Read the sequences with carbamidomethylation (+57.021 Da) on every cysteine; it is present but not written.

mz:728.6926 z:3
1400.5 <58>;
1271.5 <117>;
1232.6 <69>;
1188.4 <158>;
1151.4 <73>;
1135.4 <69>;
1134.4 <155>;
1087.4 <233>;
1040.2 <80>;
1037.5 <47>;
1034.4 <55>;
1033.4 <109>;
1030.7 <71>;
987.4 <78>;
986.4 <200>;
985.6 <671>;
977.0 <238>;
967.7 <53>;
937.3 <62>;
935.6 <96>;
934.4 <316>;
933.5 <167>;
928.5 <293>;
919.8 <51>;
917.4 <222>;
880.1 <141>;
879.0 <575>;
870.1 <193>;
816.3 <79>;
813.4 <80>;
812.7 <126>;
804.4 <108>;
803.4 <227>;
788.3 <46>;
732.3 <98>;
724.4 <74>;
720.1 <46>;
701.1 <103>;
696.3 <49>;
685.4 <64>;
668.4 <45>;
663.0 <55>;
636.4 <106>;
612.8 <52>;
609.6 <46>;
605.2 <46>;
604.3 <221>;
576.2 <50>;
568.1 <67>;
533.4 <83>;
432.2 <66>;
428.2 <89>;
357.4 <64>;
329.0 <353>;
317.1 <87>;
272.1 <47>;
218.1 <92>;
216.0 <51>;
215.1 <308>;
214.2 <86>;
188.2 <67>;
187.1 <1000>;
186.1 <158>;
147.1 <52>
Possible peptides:
- DVNVDQLEHTVMAQATDVAK	confident
Mods: none
Formula: C91H150N26O34S
Bonds covered: 17 of 19
Species: Filifactor alocis
Neutral mass: 2183.056 Da
Residues whose order the peaks leave open: D1-V2, Q6-L7
Assigned peaks:
1400.5 <58> y13;
1271.5 <117> y12;
1232.6 <69> b11-H2O;
1188.4 <158> unassigned;
1151.4 <73> b10;
1135.4 <69> y11 iso1;
1134.4 <155> y11;
1087.4 <233> unassigned;
1040.2 <80> unassigned;
1037.5 <47> unassigned;
1034.4 <55> y10 iso1;
1033.4 <109> y10;
1030.7 <71> unassigned;
987.4 <78> unassigned;
986.4 <200> unassigned;
985.6 <671> y18++;
977.0 <238> y18-NH3++ or y18-H2O++;
967.7 <53> unassigned;
937.3 <62> unassigned;
935.6 <96> y9 iso1;
934.4 <316> y9;
933.5 <167> unassigned;
928.5 <293> y17++;
919.8 <51> unassigned;
917.4 <222> y9-NH3;
880.1 <141> unassigned;
879.0 <575> y16++;
870.1 <193> unassigned;
816.3 <79> unassigned;
813.4 <80> unassigned;
812.7 <126> unassigned;
804.4 <108> y8 iso1;
803.4 <227> y8;
788.3 <46> unassigned;
732.3 <98> y7;
724.4 <74> unassigned;
720.1 <46> unassigned;
701.1 <103> y13++;
696.3 <49> unassigned;
685.4 <64> unassigned;
668.4 <45> unassigned;
663.0 <55> unassigned;
636.4 <106> y12++;
612.8 <52> unassigned;
609.6 <46> unassigned;
605.2 <46> y6 iso1;
604.3 <221> y6;
576.2 <50> b10++;
568.1 <67> unassigned;
533.4 <83> y5;
432.2 <66> y4;
428.2 <89> b4;
357.4 <64> unassigned;
329.0 <353> b3;
317.1 <87> y3;
272.1 <47> b5++;
218.1 <92> y2;
216.0 <51> unassigned;
215.1 <308> b2;
214.2 <86> unassigned;
188.2 <67> unassigned;
187.1 <1000> a2;
186.1 <158> unassigned;
147.1 <52> y1

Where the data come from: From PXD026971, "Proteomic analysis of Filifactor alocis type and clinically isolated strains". The material is from Filifactor alocis. Experimental condition: material: cells; medium: fastidious anaerobe agar; time: 3 days; extract: tryptic digest (PreOmics iST). The enzyme used for digestion was trypsin. The fragmentation method was HCD, and the measurements were made on Orbitrap Fusion. Expect fragment mass errors of up to 0.5 m/z.